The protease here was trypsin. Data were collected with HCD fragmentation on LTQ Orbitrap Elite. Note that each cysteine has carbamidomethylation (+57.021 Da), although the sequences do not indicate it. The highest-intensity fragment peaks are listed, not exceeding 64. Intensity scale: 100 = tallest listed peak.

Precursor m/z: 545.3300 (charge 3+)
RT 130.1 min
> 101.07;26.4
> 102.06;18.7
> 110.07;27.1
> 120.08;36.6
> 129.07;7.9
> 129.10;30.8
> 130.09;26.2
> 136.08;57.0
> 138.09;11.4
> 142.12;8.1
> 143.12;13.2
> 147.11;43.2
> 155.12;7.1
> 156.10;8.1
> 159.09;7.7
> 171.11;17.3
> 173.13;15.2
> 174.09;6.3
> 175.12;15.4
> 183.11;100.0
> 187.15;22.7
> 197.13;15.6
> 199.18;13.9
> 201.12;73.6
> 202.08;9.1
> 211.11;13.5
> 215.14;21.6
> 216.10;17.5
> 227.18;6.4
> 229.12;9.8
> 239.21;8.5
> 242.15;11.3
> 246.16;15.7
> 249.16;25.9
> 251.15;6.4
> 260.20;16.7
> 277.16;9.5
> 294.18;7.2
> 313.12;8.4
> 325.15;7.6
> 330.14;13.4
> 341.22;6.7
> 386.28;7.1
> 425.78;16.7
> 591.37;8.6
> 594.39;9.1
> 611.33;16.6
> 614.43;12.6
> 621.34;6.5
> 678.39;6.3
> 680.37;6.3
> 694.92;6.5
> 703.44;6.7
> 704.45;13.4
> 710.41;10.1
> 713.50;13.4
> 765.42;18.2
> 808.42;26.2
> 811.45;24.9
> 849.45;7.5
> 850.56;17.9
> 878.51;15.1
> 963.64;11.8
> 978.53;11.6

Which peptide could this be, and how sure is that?
  EVNSQIIHVLQLIK: firm, 99%

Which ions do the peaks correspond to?
101.07  immonium Q
102.06  a1
110.07  immonium H
129.10  y1-H2O
130.09  y1-NH3
147.11  y1
187.15  y3++
201.12  a2
211.11  b2-H2O
229.12  b2
260.20  y2
325.15  b3-H2O
330.14  int NSQ
341.22  int VLQ
425.78  y7++
594.39  y10-NH3++
614.43  y5
694.92  y12-NH3++
703.44  y12++
713.50  y6
850.56  y7
963.64  y8

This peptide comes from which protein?
mRNA-binding protein (CAALFM_C701030CA, A0A1D8PQQ7), residues 225 to 238.

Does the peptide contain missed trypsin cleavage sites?
No.

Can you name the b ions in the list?
b2.

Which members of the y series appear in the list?
y1, y2, y3, y5, y6, y7, y8 and y12.